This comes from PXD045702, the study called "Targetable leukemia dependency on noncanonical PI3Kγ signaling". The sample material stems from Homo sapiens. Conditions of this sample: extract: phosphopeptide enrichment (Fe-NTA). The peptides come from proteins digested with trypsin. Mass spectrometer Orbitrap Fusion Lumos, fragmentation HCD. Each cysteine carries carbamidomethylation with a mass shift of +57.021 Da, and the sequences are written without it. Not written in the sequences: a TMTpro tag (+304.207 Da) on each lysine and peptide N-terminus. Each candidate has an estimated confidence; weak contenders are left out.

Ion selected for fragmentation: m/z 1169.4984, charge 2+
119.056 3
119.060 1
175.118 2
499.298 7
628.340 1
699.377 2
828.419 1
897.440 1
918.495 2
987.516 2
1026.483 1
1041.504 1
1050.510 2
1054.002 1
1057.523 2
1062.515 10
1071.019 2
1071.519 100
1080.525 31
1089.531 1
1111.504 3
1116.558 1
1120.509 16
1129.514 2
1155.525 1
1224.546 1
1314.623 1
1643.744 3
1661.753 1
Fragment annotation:
1120.51  p-H3PO4^2
499.30  y4
918.50  b5
699.38  y6
987.52  b6-H3PO4
175.12  y1
828.42  y7
1026.48  y9-H3PO4
897.44  y8-H3PO4
1155.53  y10-H3PO4
1116.56  b7-H3PO4
628.34  y5
Call: QAREES[+79.9663]EES[+79.9663]EAEPVQR - 99%
Theoretical neutral mass: 2336.9848 Da | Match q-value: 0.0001 | From protein: HIRA-interacting protein 3 (HIRIP3, Q9BW71) | Protein positions: 191-206 | Precursor neutral mass: 2336.982 Da | Order taken from the database: Q1-E5, S6-S9, P13-Q15